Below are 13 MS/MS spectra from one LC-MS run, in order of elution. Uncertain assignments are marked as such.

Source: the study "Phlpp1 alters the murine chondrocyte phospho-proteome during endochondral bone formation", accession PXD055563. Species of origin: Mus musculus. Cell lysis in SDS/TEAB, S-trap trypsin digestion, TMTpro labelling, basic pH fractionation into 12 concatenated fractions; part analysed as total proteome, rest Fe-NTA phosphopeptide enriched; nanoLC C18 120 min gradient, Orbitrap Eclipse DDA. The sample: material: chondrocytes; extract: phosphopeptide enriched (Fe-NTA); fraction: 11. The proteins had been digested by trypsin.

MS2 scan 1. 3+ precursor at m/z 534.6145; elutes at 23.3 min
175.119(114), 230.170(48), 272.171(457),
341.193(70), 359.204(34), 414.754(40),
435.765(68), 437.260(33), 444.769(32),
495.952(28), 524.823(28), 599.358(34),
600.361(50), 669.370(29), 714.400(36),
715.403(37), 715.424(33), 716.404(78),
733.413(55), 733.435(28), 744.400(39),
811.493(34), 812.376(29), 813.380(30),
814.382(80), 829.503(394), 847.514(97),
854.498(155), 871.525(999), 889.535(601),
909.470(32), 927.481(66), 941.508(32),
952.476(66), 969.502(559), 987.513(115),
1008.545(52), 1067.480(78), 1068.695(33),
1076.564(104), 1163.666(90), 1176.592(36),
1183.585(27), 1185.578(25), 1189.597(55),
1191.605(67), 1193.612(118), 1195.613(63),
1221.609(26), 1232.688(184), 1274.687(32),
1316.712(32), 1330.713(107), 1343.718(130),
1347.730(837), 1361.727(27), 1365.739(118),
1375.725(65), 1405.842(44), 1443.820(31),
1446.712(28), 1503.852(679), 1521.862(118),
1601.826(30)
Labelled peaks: 175.119 y1; 272.171 y2; 524.823 b4++; 1163.666 b5; 341.193 y3-H3PO4; 444.769 y5-H3PO4++; 1232.688 b6-H3PO4; 1601.826 p
Suggested sequence: (tmtpro)-SSHK(tmtpro)DS(ph)PR, probability 90%
PTMs: a TMTpro tag on the N-terminus, a TMTpro tag on K4 and phosphorylation on S6
Formula: C52[13C]14H111N16[15N]4O23P

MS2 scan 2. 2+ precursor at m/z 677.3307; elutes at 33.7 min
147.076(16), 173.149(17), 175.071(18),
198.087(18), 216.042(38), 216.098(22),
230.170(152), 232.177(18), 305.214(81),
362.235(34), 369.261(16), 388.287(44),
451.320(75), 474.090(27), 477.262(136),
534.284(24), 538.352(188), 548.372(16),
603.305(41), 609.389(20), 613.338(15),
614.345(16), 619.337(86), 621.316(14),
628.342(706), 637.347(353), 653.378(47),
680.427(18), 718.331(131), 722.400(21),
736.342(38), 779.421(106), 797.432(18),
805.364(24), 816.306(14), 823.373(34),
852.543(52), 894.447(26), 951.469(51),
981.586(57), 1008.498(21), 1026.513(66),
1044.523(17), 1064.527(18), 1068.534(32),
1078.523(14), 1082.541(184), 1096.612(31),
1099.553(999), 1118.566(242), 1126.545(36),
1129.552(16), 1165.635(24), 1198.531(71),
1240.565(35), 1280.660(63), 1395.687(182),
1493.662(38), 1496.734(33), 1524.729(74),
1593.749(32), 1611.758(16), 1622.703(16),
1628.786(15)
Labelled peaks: 451.320 y1; 538.352 y2; 653.378 y3; 362.235 b1; 477.262 b2; 534.284 b3; 816.306 b5; 722.400 y4-H3PO4; 779.421 y5-H3PO4; 894.447 y6-H3PO4; 603.305 b4-H3PO4; 718.331 b5-H3PO4; 805.364 b6-H3PO4; 628.342 p-H3PO4++; 305.214 tag ion
Suggested sequence: (tmtpro)-GDGS(ph)DSK(tmtpro), probability 99%
PTMs: a TMTpro tag on the N-terminus, phosphorylation on S4 and a TMTpro tag on K7
Formula: C40[13C]14H91N10[15N]4O23P

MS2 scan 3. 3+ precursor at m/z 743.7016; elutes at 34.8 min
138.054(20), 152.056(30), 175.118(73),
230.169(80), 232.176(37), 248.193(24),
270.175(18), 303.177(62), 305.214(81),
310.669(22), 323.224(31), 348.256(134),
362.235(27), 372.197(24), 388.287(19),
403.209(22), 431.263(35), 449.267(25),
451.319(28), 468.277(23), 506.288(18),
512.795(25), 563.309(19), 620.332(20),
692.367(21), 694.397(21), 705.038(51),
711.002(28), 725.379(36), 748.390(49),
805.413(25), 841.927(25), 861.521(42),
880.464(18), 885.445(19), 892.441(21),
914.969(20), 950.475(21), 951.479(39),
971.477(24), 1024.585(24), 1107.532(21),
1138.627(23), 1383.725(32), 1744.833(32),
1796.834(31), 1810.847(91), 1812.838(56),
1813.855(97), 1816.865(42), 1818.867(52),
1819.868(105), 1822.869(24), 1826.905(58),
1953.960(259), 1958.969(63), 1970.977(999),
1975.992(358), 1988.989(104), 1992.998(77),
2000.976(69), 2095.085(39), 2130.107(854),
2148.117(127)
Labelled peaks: 175.118 y1; 303.177 y2; 362.235 b1; 449.267 b2; 506.288 b3; 563.309 b4; 620.332 b5; 748.390 b6; 805.413 b7; 892.441 b8; 1107.532 b10; 880.464 b13++; 372.197 y3-H3PO4; 885.445 y4-NH3; 861.521 y5-H3PO4; 1024.585 y6-H3PO4; 512.795 y6-H3PO4++; 1138.627 y7-H3PO4; 1383.725 y10-H3PO4; 692.367 y10-H3PO4++; 841.927 y14-H3PO4++; 914.969 b14-H3PO4++; 305.214 tag ion
Suggested sequence: (tmtpro)-GSGGGQGSTNYGK(tmtpro)S(ph)QR, probability 90%
PTMs: a TMTpro tag on the N-terminus, a TMTpro tag on K13 and phosphorylation on S14
Formula: C76[13C]14H148N25[15N]4O34P

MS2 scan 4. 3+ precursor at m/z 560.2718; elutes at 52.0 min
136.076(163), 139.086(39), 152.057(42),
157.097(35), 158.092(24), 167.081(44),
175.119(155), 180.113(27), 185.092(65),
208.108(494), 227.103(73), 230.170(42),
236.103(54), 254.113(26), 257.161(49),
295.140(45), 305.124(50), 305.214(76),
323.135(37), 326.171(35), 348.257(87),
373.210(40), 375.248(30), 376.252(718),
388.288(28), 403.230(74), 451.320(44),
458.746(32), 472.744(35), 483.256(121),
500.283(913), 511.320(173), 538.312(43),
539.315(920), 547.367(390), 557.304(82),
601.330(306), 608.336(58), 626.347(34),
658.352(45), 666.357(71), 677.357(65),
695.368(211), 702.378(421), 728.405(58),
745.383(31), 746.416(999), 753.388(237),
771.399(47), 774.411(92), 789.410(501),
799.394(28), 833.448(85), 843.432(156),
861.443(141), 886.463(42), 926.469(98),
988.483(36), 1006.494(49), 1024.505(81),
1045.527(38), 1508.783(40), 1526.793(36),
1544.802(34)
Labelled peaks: 175.119 y1; 403.230 y3; 500.283 y4; 601.330 y5; 702.378 y6; 789.410 y7; 886.463 y8; 376.252 b1; 539.315 b2; 626.347 b3; 158.092 y1-NH3; 257.161 y2-NH3; 483.256 y4-NH3; 771.399 y7-H2O; 608.336 b3-H2O; 695.368 b4-H3PO4; 348.257 a1; 511.320 a2; 157.097 internal PS-CO; 167.081 internal PS-H2O; 185.092 internal PS; 227.103 internal PE; 326.171 internal PEV; 136.076 imm. Y; 305.214 tag ion
Suggested sequence: (tmtpro)-AYSS(ph)PSTTPEVR, probability 95%
PTMs: a TMTpro tag on the N-terminus and phosphorylation on S4
Formula: C63[13C]7H113N16[15N]2O27P

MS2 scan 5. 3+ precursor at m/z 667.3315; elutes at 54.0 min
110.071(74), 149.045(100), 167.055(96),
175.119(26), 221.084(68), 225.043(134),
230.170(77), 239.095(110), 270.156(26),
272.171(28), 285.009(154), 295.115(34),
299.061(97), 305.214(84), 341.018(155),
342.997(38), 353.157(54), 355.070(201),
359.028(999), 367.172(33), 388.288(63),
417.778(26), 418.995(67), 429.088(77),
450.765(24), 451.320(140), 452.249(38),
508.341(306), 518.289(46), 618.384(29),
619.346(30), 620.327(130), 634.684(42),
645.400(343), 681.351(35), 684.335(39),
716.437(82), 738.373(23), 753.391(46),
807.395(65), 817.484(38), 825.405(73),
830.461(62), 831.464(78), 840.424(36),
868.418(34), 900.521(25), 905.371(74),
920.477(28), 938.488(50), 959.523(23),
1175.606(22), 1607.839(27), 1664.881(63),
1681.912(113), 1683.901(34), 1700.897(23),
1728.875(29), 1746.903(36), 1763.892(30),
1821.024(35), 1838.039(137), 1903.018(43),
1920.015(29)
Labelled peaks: 451.320 y1; 508.341 y2; 645.400 y3; 716.437 y4; 817.484 y5; 900.521 y6-CH4SO; 518.289 b3-H3PO4; 681.351 b4-H3PO4; 738.373 b5-H3PO4; 825.405 b6-H3PO4; 905.371 b6-H2O; 938.488 b7-H3PO4; 367.172 internal TAHG; 110.071 imm. H; 305.214 tag ion
Suggested sequence: (tmtpro)-GSS(ph)YGSLM(ox)TAHGK(tmtpro), probability 60%; (tmtpro)-GS(ph)SYGSLM(ox)TAHGK(tmtpro), probability 40%

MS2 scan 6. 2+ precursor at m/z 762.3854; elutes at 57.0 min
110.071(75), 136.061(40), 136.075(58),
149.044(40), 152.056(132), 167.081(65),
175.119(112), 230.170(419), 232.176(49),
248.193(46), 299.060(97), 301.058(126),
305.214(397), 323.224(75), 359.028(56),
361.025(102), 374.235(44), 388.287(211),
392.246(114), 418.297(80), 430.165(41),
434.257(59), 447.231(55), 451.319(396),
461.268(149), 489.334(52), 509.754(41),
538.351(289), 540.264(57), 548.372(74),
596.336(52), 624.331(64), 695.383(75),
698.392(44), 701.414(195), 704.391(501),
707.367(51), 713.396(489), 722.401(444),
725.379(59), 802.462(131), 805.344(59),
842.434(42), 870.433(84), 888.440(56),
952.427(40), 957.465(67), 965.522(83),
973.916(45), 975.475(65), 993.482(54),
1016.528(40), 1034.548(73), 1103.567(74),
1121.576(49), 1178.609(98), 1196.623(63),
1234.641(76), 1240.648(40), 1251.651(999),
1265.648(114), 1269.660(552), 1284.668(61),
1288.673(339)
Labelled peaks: 451.319 y1; 538.351 y2; 701.414 y3; 802.462 y4; 965.522 y5; 392.246 b1; 1034.548 y6-H3PO4; 461.268 b2-H3PO4; 624.331 b3-H3PO4; 725.379 b4-H3PO4; 805.344 b4-H2O; 888.440 b5-H3PO4; 975.475 b6-H3PO4; 713.396 p-H3PO4++; 136.075 imm. Y; 305.214 tag ion
Suggested sequence: (tmtpro)-SS(ph)YTYSK(tmtpro), probability 98%
PTMs: a TMTpro tag on the N-terminus, phosphorylation on S2 and a TMTpro tag on K7
Formula: C53[13C]14H105N10[15N]4O23P

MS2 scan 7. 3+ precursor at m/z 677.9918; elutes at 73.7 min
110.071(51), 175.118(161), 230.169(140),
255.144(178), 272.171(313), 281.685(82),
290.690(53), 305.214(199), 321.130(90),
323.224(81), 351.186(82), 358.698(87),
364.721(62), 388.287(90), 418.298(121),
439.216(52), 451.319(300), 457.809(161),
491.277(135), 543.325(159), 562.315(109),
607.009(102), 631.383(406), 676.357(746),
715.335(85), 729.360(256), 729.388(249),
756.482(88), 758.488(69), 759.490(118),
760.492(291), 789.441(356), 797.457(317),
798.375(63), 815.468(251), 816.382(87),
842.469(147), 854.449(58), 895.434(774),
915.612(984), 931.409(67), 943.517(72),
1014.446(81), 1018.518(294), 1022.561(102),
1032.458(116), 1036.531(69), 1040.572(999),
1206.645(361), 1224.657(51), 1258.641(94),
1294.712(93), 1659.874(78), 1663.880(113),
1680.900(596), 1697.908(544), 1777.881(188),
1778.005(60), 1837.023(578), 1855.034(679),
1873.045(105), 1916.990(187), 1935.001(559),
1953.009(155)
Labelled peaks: 175.118 y1; 272.171 y2; 491.277 b2; 562.315 b3; 676.357 b4; 789.441 b5; 255.144 y2-NH3; 715.335 y7-H3PO4; 816.382 y8-H3PO4; 931.409 y9-H3PO4; 1032.458 y10-H3PO4; 305.214 tag ion
Suggested sequence: (tmtpro)-ADANLLTDTGTESS(ph)PR, probability 55%; (tmtpro)-ADANLLTDTGTES(ph)SPR, probability 25%; (tmtpro)-ADANLLTDTGT(ph)ESSPR, probability 10%; (tmtpro)-ADANLLTDT(ph)GTESSPR, probability 5%

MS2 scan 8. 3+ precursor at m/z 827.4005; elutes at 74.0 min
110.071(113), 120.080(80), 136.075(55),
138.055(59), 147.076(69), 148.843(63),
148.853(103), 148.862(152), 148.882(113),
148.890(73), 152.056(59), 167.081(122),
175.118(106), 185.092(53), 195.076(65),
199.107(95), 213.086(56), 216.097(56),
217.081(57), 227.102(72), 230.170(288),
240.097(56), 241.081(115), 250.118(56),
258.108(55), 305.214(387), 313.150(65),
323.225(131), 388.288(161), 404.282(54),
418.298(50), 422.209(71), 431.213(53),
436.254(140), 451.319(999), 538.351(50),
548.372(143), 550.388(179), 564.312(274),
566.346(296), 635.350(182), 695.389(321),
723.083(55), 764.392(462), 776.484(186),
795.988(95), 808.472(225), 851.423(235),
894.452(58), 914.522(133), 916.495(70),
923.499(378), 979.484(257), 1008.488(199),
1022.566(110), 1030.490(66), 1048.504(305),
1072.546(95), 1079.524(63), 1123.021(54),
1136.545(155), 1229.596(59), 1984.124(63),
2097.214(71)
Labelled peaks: 451.319 y1; 566.346 y2; 695.389 y3; 808.472 y4; 923.499 y5; 1022.566 y6; 436.254 b1; 564.312 b2; 635.350 b3; 764.392 b4; 851.423 b5; 979.484 b6; 1048.504 b7-H3PO4; 199.107 internal PT; 216.097 internal SQ; 217.081 internal ES; 313.150 internal PTN; 305.214 tag ion
Suggested sequence: (tmtpro)-MQAESQS(ph)PTNVDLEDK(tmtpro), probability 95%
PTMs: a TMTpro tag on the N-terminus, phosphorylation on S7 and a TMTpro tag on K16
Formula: C88[13C]14H169N22[15N]4O40PS

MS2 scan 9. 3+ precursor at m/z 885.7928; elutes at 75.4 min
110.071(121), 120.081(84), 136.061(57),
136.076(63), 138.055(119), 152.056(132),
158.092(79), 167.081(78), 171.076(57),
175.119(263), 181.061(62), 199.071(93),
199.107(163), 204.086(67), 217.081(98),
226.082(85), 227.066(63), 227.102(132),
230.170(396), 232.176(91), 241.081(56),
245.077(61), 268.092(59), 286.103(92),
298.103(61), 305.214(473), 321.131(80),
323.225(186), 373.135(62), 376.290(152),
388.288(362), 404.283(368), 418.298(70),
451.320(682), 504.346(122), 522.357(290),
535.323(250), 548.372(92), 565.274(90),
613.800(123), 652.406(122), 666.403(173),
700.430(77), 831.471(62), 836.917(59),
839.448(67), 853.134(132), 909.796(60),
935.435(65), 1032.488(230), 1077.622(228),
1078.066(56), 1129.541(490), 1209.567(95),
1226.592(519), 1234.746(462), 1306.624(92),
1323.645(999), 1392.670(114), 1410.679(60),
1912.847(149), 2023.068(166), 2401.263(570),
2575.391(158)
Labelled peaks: 175.119 y1; 935.435 y10; 1032.488 y11; 1129.541 y12; 565.274 y12++; 1226.592 y13; 613.800 y13++; 1323.645 y14; 404.283 b1; 535.323 b2; 158.092 y1-NH3; 1209.567 y13-NH3; 1306.624 y14-NH3; 1392.670 y15-H3PO4; 2023.068 y18-H3PO4; 1234.746 b6-H3PO4; 666.403 b7-H3PO4++; 376.290 a1; 853.134 p-H3PO4+++; 199.107 internal PT; 305.214 tag ion
Suggested sequence: (tmtpro)-VMPTK(tmtpro)S(ph)PPPPGGGSLGMNSR, probability 50%; (tmtpro)-VMPT(ph)K(tmtpro)SPPPPGGGSLGMNSR, probability 40%

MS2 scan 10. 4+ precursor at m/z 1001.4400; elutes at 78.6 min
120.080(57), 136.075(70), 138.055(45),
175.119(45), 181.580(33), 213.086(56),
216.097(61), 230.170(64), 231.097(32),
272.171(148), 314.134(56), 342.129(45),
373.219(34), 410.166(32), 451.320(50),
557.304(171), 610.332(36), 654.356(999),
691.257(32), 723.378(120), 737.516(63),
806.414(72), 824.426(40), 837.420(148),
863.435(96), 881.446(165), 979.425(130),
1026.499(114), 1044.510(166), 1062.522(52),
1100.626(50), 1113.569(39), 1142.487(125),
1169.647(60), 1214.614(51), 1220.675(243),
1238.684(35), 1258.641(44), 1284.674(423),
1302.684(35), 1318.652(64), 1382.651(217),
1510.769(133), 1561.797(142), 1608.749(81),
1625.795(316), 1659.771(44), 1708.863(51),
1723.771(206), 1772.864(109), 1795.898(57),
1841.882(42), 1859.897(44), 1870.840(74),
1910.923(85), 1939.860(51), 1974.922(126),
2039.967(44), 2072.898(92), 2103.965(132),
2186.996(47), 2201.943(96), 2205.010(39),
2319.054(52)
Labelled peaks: 175.119 y1; 272.171 y2; 373.219 y3; 557.304 y5; 654.356 y6; 979.425 y9; 1142.487 y10; 737.516 b1; 1100.626 b4; 1382.651 b6; 1608.749 b8; 1723.771 b9; 1870.840 b10; 2072.898 b12; 2201.943 b13; 723.378 y7-H3PO4; 824.426 y8-H3PO4; 881.446 y9-H3PO4; 1044.510 y10-H3PO4; 1258.641 y12-H3PO4; 1169.647 b5-H3PO4; 1284.674 b6-H3PO4; 1318.652 b6-CH4SO; 1510.769 b8-H3PO4; 1625.795 b9-H3PO4; 1659.771 b9-CH4SO; 1772.864 b10-H3PO4; 1859.897 b11-H3PO4; 1939.860 b11-H2O; 1974.922 b12-H3PO4; 2103.965 b13-H3PO4; 2205.010 b14-H3PO4; 2319.054 b15-H3PO4; 213.086 internal DP; 216.097 internal TN; 231.097 internal ET; 342.129 internal DPE; 691.257 internal PEDFSD; 120.080 imm. F; 136.075 imm. Y
Suggested sequence: (tmtpro)-K(tmtpro)SM(ox)ES(ph)DPEDFSDETNTETLYGTS(ph)PPSTPR, probability 90%; (tmtpro)-K(tmtpro)S(ph)M(ox)ESDPEDFSDETNTETLYGTS(ph)PPSTPR, probability 10%
PTMs: a TMTpro tag on the N-terminus, a TMTpro tag on K1, oxidation on M3, phosphorylation on S5 and phosphorylation on S23
Formula: C150[13C]14H256N36[15N]4O69P2S

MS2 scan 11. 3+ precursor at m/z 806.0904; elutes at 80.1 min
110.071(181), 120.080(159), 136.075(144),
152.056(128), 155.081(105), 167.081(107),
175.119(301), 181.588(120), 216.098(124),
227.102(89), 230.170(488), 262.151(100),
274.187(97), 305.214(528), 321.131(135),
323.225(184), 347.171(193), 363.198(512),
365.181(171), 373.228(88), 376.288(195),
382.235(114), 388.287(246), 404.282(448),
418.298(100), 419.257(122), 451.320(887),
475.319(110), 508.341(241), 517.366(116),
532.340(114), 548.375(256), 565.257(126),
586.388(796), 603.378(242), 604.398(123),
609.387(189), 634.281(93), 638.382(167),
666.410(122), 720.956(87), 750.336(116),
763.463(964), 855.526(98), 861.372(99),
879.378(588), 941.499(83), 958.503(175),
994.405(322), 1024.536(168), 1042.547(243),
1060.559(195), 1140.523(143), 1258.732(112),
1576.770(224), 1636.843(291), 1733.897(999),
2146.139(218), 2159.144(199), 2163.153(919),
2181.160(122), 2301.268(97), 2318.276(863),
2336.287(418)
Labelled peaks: 451.320 y1; 508.341 y2; 609.387 y3; 666.410 y4; 763.463 y5; 382.235 y5++; 1258.732 y10; 419.257 b1; 532.340 b2; 603.378 b3; 373.228 y5-H2O++; 1060.559 b8-H3PO4; 1140.523 b8-H2O; 216.098 internal GTG; 305.214 tag ion
Suggested sequence: (tmtpro)-NLAT(ph)SADTPPSTIPGTGK(tmtpro), probability 60%; (tmtpro)-NLATS(ph)ADTPPSTIPGTGK(tmtpro), probability 35%

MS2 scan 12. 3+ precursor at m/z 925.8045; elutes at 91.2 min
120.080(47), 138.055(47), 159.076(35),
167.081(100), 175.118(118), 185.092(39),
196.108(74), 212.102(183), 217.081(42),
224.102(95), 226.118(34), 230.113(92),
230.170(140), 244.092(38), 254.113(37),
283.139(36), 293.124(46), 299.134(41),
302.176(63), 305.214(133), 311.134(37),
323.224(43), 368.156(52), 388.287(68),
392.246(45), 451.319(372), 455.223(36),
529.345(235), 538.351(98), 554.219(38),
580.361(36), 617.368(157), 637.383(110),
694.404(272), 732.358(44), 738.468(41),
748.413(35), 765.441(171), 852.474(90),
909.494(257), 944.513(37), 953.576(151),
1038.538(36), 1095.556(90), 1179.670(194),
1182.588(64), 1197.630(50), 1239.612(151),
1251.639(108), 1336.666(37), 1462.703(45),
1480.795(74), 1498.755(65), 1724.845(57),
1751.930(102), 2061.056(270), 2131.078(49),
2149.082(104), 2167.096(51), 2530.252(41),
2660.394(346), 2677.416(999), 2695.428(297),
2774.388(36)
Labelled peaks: 175.118 y1; 529.345 y4; 953.576 y8; 1179.670 y10; 1480.795 y13; 1751.930 y15; 2061.056 y18; 392.246 b1; 455.223 b5++; 617.368 b3-H3PO4; 1197.630 b8-H3PO4; 1498.755 b11-H3PO4; 1724.845 b13-H3PO4; 2149.082 b17-H3PO4; 305.214 tag ion
Suggested sequence: (tmtpro)-SRS(ph)PPDRDATEPEPLVDQLIR, probability 90%
PTMs: a TMTpro tag on the N-terminus and phosphorylation on S3
Formula: C109[13C]7H193N32[15N]2O42P

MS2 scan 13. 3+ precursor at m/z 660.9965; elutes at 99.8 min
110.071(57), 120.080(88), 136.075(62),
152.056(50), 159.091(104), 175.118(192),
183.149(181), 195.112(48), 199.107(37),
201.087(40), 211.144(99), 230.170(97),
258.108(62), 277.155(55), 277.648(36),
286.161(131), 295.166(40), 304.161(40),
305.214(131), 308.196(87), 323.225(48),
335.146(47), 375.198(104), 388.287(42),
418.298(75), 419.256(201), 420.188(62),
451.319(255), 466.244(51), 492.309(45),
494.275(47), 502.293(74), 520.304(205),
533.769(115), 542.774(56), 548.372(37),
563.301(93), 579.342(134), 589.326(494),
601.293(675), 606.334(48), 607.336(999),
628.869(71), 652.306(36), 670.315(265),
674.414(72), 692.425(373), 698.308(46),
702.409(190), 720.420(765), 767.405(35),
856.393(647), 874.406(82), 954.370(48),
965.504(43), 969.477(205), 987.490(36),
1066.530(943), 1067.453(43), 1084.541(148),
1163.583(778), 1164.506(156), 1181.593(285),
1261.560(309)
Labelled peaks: 175.118 y1; 304.161 y2; 375.198 y3; 601.293 y5; 954.370 y7; 1067.453 y8; 1164.506 y9; 1261.560 y10; 419.256 b1; 520.304 b2; 607.336 b3; 720.420 b4; 670.315 y6-H3PO4; 856.393 y7-H3PO4; 969.477 y8-H3PO4; 1066.530 y9-H3PO4; 533.769 y9-H3PO4++; 1163.583 y10-H3PO4; 502.293 b2-H2O; 589.326 b3-H2O; 702.409 b4-H2O; 492.309 a2; 579.342 a3; 692.425 a4; 183.149 internal LP-CO; 195.112 internal PP; 201.087 internal EA; 211.144 internal LP; 308.196 internal LPP; 494.275 internal PPLW; 159.091 imm. W; 305.214 tag ion
Suggested sequence: (tmtpro)-NTSLPPLWS(ph)PEAER, probability 99%
PTMs: a TMTpro tag on the N-terminus and phosphorylation on S9
Formula: C79[13C]7H135N20[15N]2O29P